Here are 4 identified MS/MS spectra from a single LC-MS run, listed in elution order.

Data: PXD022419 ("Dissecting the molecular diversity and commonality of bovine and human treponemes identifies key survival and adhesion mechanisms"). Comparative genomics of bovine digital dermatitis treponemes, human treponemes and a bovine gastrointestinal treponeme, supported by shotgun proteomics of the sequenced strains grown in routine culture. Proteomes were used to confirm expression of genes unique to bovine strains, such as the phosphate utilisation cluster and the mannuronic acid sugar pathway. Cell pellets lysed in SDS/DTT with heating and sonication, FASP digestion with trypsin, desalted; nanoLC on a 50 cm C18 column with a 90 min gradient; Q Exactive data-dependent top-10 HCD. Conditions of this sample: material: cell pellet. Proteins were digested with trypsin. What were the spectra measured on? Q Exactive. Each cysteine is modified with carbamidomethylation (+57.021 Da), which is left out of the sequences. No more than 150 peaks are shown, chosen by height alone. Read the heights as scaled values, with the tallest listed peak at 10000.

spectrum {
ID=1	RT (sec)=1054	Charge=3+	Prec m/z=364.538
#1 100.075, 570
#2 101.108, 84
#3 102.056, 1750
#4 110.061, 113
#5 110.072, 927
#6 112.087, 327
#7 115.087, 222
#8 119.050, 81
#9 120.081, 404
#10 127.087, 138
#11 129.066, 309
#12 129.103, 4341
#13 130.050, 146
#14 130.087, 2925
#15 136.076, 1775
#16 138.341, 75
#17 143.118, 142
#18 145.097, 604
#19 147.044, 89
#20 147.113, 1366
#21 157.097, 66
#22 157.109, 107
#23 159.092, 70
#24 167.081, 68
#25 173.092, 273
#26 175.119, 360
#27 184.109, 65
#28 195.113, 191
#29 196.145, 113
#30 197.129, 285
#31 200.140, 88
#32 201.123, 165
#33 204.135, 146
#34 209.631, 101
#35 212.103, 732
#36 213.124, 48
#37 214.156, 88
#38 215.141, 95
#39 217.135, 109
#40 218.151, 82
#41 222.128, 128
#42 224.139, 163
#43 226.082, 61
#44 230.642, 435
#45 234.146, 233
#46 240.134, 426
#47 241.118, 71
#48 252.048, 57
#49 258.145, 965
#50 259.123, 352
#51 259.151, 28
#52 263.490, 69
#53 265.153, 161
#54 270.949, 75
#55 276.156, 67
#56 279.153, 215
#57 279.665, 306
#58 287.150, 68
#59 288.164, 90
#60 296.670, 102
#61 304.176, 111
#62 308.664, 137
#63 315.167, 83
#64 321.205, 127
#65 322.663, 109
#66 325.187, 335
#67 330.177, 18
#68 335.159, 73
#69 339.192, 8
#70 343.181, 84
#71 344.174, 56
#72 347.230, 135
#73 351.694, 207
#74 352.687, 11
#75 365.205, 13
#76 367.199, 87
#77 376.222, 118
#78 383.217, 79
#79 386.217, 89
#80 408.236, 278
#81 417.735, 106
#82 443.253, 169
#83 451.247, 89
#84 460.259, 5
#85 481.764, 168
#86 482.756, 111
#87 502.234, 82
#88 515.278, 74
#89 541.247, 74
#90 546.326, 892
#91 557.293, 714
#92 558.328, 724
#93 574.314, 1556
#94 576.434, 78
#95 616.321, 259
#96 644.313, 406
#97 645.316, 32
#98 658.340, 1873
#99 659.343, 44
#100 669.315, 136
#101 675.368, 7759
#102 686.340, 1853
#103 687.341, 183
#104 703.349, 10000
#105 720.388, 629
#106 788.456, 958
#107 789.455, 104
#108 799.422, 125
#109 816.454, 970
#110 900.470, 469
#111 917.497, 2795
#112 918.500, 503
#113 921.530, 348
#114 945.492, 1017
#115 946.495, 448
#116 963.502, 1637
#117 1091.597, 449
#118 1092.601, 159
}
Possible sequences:
#1 KEITGSESLK (0.85)
#2 RFRNEIEK (0.10)
Another sequence also explains some of the peaks.
PTMs: none; Monoisotopic mass: 1090.5870 Da; Intensity explained: 32%
Fragment matches for the leading candidate: 101.108 is a1, 102.056 is imm E, 129.103 is y1-18, 130.087 is y1-17, 147.113 is y1, 240.134 is b2-18, 241.118 is b2-17, 258.145 is b2, 265.153 is b5^2+, 347.230 is y3, 417.735 is y8^2+, 816.454 is y8-18, 917.497 is a9, 918.500 is a9 iso1, 945.492 is b9, 946.495 is b9 iso1, 963.502 is y9, 1091.597 is p, 1092.601 is p iso1

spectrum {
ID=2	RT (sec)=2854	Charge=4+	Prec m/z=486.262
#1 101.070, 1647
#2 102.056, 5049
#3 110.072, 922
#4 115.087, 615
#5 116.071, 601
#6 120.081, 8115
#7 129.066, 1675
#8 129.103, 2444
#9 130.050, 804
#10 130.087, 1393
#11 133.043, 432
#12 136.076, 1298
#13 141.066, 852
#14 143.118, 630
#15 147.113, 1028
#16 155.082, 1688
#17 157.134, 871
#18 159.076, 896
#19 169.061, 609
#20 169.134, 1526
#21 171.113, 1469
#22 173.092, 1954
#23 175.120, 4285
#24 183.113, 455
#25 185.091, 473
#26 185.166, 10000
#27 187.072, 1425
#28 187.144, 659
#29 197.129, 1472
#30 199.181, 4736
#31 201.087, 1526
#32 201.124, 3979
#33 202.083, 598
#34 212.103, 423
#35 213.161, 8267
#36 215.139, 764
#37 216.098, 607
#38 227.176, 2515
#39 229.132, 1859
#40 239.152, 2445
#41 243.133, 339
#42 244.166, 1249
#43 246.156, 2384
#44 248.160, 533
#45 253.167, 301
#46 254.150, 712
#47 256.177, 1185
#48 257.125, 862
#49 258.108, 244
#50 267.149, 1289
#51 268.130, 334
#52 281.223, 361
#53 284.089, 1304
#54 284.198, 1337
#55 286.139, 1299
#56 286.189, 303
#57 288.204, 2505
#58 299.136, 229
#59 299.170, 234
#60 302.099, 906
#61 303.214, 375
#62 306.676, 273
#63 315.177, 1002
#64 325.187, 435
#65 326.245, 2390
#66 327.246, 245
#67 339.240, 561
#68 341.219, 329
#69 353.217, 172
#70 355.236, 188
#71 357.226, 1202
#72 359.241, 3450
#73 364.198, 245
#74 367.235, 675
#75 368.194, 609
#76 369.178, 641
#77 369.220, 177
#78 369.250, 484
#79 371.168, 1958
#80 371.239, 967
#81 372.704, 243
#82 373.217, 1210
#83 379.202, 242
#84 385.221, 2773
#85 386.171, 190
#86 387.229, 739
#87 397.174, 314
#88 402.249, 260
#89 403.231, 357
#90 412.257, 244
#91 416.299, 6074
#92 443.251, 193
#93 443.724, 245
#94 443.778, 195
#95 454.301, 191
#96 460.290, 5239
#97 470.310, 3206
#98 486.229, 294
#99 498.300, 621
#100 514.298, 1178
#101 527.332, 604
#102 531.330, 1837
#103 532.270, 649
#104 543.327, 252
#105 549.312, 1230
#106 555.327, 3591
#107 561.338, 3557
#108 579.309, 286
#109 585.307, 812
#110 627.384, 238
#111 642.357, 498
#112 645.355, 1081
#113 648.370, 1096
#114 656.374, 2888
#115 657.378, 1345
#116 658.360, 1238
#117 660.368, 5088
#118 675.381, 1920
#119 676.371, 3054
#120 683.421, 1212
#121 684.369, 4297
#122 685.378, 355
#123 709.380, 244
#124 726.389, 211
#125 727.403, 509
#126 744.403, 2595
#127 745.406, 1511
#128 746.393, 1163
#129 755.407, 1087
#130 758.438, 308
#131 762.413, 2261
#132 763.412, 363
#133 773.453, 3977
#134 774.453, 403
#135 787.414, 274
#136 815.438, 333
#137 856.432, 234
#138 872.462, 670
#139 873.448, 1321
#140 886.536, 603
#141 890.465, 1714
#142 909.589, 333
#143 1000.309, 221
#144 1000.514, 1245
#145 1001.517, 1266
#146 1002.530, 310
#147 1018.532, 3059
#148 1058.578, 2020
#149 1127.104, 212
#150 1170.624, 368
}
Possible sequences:
#1 VREIGEAEGDLLEDIRK (0.99)
PTMs: none; Monoisotopic mass: 1941.0167 Da; Intensity explained: 34%
Fragment matches: 102.056 is imm E, 120.081 is b2-17^2+, 129.103 is y1-18, 130.087 is y1-17, 147.113 is y1, 239.152 is b2-17, 256.177 is b2, 258.108 is GEA internal, 284.089 is EGD-18 internal, 286.139 is GDL internal, 286.189 is y2-17, 302.099 is EGD internal, 303.214 is y2, 357.226 is a3, 368.194 is b3-17, 385.221 is b3, 387.229 is y6^2+, 416.299 is y3, 443.778 is y7^2+, 470.310 is a4, 498.300 is b4, 514.298 is y4-17, 527.332 is a5, 531.330 is y4, 555.327 is b5, 642.357 is y5-18, 656.374 is a6, 657.378 is a6 iso1, 660.368 is y5, 684.369 is b6, 685.378 is b6 iso1, 755.407 is b7, 773.453 is y6, 774.453 is y6 iso1, 886.536 is y7, 1058.578 is y9
Likely interfering peptide: IVLLGAGASNTTIAR, charge 3, m/z 486.29; its peaks: 175.120 is y1, 213.161 is b2, 246.156 is y2, 326.245 is b3, 359.241 is y3, 460.290 is y4, 561.338 is y5, 675.381 is y6, 762.413 is y7, 890.465 is y9, 1018.532 is y11

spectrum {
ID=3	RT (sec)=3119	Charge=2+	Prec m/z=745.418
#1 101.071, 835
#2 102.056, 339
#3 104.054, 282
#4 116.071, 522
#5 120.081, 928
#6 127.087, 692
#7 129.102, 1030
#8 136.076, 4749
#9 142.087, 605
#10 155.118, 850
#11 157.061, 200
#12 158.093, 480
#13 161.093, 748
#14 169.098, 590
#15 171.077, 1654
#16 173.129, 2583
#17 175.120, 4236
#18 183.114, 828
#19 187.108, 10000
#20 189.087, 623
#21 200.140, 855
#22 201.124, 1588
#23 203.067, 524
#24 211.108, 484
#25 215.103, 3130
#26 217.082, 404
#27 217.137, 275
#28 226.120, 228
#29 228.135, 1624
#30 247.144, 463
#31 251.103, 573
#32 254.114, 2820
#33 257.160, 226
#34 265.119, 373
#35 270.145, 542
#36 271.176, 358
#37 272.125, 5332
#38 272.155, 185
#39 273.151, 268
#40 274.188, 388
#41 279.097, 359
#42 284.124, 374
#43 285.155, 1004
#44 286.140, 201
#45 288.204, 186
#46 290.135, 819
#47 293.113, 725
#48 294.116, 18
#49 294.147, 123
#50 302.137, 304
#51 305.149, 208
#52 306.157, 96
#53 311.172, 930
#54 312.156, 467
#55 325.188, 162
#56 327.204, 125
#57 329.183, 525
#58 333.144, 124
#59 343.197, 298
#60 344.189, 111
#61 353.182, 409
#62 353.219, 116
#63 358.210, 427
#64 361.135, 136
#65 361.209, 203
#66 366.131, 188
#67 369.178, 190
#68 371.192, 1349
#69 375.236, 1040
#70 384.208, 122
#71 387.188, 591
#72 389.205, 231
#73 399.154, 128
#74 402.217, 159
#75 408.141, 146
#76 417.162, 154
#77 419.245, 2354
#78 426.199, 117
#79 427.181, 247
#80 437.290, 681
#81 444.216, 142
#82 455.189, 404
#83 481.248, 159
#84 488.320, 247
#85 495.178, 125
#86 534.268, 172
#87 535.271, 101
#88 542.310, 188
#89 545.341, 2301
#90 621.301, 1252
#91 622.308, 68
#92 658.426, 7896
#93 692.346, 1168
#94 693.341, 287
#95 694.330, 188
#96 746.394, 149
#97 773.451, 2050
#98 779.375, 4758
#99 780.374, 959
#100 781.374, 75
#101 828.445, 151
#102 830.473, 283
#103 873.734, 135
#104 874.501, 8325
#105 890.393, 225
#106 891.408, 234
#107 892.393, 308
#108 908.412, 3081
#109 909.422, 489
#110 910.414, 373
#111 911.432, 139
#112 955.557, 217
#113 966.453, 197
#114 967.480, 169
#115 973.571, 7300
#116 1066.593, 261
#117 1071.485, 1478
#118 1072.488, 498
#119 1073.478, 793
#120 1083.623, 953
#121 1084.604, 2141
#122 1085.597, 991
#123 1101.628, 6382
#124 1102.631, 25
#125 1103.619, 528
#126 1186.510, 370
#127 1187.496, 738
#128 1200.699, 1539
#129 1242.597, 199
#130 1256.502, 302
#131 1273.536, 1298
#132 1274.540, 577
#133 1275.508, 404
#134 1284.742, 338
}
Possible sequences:
#1 TSTVQVTDLGITVR (0.99)
PTMs: none; Monoisotopic mass: 1488.8148 Da; Intensity explained: 51%
Fragment matches: 101.071 is imm Q, 158.093 is y1-17, 161.093 is a2, 171.077 is b2-18, 173.129 is TV-28 internal, 175.120 is y1, 183.114 is TV-18 internal, 189.087 is b2, 200.140 is VQ-28 internal, 201.124 is TV internal, 217.082 is TD internal, 228.135 is VQ internal, 257.160 is y2-17, 272.125 is b3-18, 274.188 is y2, 286.140 is DLG internal, 290.135 is b3, 311.172 is TVQ-18 internal, 327.204 is VQV internal, 329.183 is TVQ internal, 358.210 is y3-17, 361.209 is a4, 371.192 is b4-18, 375.236 is y3, 387.188 is TDLG internal, 389.205 is b4, 488.320 is y4, 542.310 is y10-18^2+, 545.341 is y5, 658.426 is y6, 773.451 is y7, 874.501 is y8, 955.557 is y9-18, 973.571 is y9, 1083.623 is y10-18, 1084.604 is y10-17, 1101.628 is y10, 1102.631 is y10 iso1, 1200.699 is y11
Likely interfering peptide: DVSDYESASDMLR, charge 2, m/z 744.32; its peaks: 215.103 is b2, 288.204 is y2, 302.137 is b3, 417.162 is b4, 419.245 is y3, 534.268 is y4, 621.301 is y5, 692.346 is y6, 779.375 is y7, 908.412 is y8, 1071.485 is y9, 1186.510 is y10, 1273.536 is y11

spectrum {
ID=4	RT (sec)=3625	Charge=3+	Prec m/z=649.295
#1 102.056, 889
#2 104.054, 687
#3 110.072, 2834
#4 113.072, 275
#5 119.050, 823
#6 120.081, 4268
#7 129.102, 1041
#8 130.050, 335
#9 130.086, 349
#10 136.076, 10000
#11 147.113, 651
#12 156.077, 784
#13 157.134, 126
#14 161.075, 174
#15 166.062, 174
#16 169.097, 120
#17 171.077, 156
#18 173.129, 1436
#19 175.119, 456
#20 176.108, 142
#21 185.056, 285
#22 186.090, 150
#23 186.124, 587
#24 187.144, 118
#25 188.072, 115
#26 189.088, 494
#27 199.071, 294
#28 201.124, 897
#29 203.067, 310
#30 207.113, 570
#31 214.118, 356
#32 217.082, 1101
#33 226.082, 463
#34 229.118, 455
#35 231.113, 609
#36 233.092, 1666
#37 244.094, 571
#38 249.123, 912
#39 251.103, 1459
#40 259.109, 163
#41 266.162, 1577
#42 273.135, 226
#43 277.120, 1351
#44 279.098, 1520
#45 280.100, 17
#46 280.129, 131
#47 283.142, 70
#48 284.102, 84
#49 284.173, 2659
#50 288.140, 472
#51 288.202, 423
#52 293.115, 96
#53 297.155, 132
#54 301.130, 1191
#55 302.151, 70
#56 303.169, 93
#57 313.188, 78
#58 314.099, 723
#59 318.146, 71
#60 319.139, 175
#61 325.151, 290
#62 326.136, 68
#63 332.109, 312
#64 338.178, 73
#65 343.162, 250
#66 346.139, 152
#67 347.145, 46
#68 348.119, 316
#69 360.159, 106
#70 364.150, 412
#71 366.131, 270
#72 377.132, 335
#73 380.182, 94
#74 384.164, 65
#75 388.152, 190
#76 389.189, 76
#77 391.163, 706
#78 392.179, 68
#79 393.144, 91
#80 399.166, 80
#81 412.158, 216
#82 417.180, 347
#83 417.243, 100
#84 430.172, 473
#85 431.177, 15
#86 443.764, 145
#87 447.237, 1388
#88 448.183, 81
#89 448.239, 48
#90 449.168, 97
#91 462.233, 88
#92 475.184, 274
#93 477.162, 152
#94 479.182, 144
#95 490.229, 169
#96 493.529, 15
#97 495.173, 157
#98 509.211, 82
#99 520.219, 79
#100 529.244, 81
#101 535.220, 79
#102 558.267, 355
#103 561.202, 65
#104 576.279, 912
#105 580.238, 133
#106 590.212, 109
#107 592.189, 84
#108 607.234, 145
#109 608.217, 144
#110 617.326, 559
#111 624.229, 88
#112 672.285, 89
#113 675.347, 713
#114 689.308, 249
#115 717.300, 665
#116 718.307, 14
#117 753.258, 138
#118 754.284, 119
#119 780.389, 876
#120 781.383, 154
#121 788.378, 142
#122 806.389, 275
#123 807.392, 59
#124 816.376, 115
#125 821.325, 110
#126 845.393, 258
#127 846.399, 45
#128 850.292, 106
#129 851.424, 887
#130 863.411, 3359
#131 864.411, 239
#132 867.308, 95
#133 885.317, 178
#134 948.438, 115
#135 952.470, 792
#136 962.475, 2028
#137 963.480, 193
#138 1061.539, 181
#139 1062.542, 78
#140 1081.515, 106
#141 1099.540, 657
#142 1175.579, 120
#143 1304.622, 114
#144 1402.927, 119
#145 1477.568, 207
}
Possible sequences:
#1 YDSEFENVVGMVEYHK (0.99)
PTMs: none; Monoisotopic mass: 1944.8564 Da; Intensity explained: 74%
Fragment matches: 102.056 is imm E, 104.054 is imm M, 110.072 is imm H, 120.081 is imm F, 129.102 is y1-18, 130.086 is y1-17, 136.076 is imm Y, 147.113 is y1, 185.056 is DS-18 internal, 186.124 is NV-28 internal, 189.088 is SE-28 internal, 199.071 is SE-18 internal, 201.124 is VE-28 internal, 203.067 is DS internal, 214.118 is NV internal, 217.082 is SE internal, 226.082 is EN-18 internal, 229.118 is VE internal, 244.094 is EN internal, 249.123 is EF-28 internal, 251.103 is a2, 259.109 is EF-18 internal, 266.162 is y2-18, 273.135 is YH-28 internal, 277.120 is EF internal, 279.098 is b2, 280.100 is b2 iso1, 280.129 is y4-17^2+, 284.173 is y2, 288.140 is VGM internal, 293.115 is EY internal, 301.130 is YH internal, 313.188 is NVV internal, 314.099 is DSE-18 internal, 325.151 is ENV-18 internal, 332.109 is DSE internal, 338.178 is y5^2+, 343.162 is ENV internal, 346.139 is SEF-18 internal, 347.145 is SEF-18 internal iso1, 348.119 is b3-18, 360.159 is MVE internal, 364.150 is SEF internal, 366.131 is b3, 391.163 is FEN internal, 392.179 is VEY internal, 417.180 is GMVE internal, 430.172 is EYH internal, 431.177 is EYH internal iso1, 447.237 is y3, 448.239 is y3 iso1, 477.162 is b4-18, 479.182 is DSEF internal, 490.229 is FENV internal, 495.173 is b4, 529.244 is VEYH internal, 558.267 is y4-18, 576.279 is y4, 624.229 is b5-18, 675.347 is y5, 788.378 is y6-18, 806.389 is y6, 807.392 is y6 iso1, 845.393 is y7-18, 846.399 is y7-18 iso1, 863.411 is y7, 864.411 is y7 iso1, 962.475 is y8, 963.480 is y8 iso1, 1061.539 is y9, 1062.542 is y9 iso1, 1175.579 is y10, 1304.622 is y11